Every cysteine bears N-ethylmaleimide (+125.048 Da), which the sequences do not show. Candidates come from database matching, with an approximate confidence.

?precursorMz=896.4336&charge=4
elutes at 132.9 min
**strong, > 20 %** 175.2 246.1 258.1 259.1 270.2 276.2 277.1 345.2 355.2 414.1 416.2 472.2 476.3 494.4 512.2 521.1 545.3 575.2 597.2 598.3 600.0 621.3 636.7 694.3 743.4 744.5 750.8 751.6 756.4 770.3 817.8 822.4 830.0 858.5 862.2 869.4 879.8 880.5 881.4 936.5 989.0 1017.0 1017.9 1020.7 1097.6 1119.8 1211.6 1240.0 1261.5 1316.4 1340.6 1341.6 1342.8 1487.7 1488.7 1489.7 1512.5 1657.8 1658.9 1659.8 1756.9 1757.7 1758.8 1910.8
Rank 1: FQSSAVMALQEASEAYLVGLFEDTN(deam)LCAIHAK, 85%
Theoretical neutral mass: 3581.7058 Da
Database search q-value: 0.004
Assigned peaks: 258.1 b2-H2O, 270.2 y5²⁺, 276.2 b2, 355.2 y3, 521.1 b5, 744.5 y12²⁺, 822.4 b8, 880.5 y7, 1017.0 y17²⁺, 1211.6 y10, 1340.6 y11, 1487.7 y12, 1488.7 y12 M+1, 1657.8 y14, 1658.9 y14 M+1, 1756.9 y15

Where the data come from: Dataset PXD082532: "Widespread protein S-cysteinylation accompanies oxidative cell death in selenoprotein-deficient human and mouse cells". The study covers Homo sapiens and Mus musculus. The sample: extract: in-gel tryptic digest. The digesting enzyme was trypsin. Data were collected with HCD fragmentation on Orbitrap Fusion Lumos. Fragments were measured at unit resolution, so match them within 0.5 m/z.